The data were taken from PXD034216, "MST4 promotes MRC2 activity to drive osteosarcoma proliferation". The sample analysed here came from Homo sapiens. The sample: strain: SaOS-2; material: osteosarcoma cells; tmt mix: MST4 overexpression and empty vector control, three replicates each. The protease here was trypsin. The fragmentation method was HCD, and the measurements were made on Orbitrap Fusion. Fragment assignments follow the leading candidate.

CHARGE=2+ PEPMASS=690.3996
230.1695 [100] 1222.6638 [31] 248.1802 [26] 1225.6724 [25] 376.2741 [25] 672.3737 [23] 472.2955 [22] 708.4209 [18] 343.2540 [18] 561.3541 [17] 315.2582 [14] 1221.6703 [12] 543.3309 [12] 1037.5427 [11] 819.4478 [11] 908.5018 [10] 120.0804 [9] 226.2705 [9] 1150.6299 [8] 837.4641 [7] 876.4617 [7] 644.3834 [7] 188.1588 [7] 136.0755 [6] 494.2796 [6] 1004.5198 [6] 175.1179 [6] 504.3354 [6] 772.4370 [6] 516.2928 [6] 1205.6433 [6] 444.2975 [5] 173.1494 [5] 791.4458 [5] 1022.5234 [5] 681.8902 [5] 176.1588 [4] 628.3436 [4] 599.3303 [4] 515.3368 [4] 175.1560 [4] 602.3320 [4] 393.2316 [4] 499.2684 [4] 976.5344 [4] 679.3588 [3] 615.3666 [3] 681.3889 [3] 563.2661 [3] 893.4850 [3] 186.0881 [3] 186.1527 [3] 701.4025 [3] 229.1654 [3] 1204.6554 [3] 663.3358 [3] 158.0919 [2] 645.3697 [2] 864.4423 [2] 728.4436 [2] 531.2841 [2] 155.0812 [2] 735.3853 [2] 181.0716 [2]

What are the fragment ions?
tag ion 230.1695
y1 376.2741
b4 672.3737
b2 472.2955
y4 708.4209
b1 343.2540
y3 561.3541
a1 315.2582
b3 543.3309
y7 1037.5427
b5 819.4478
y6 908.5018
imm F 120.0804
y5 837.4641
b6 876.4617
a4 644.3834
b7 1004.5198
y2 504.3354
a2 444.2975
a5 791.4458
parent-NH3++ 681.8902
a3 515.3368
parent-H2O++ 681.3889

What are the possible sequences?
{"(tmt)-LEAEFGQK(tmt)": "confident"}